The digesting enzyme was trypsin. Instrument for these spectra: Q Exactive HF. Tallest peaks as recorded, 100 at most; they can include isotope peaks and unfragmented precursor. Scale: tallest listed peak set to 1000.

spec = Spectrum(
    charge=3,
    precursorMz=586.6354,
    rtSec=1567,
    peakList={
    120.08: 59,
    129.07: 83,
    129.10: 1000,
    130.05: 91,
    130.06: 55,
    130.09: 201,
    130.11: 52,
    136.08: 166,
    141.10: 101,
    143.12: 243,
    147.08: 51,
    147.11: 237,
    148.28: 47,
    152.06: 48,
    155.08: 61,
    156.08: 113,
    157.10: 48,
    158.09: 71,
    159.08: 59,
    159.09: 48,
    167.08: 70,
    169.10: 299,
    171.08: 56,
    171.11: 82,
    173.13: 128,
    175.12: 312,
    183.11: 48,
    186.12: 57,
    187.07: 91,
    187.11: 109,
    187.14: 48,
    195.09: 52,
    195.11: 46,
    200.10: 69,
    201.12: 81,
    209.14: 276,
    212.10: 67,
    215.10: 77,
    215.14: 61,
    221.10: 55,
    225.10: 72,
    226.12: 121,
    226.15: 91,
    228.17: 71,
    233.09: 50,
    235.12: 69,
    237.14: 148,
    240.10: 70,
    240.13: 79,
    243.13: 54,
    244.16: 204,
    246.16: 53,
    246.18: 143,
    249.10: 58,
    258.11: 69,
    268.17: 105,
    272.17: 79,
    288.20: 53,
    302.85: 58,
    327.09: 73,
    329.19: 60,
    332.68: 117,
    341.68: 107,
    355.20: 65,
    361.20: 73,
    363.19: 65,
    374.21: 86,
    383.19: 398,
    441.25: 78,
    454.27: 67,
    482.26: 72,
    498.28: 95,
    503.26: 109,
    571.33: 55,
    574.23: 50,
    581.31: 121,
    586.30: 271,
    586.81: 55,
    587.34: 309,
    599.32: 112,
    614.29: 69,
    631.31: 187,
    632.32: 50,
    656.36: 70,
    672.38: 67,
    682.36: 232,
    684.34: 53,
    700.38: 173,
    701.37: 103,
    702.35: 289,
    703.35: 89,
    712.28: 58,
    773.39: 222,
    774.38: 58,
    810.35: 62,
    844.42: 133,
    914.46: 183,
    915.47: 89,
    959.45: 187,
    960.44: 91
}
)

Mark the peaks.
{"175.12": "y1", "246.16": "y2", "374.21": "y3", "503.26": "y4", "631.31": "y5", "702.35": "y6", "773.39": "y7", "844.42": "y8", "959.45": "y9", "441.25": "b5", "498.28": "b6", "599.32": "b7", "700.38": "b8", "914.46": "b10", "158.09": "y1-NH3", "614.29": "y5-NH3", "684.34": "y6-H2O", "581.31": "b7-H2O", "682.36": "b8-H2O", "341.68": "b8-H2O^2+", "571.33": "a7", "672.38": "a8", "200.10": "int(AAG)", "258.11": "int(DAA)", "632.32": "y5 13C", "915.47": "b10 13C"}

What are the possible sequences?
RAAAAGTTVDAAAQEQAR - 99%

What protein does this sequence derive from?
Uncharacterized MscS family protein C2C4.17c (ALT_4081, A0AAN4PM25, Aspergillus lentulus), residues 739 to 756 (other genes whose proteins hold it: 3).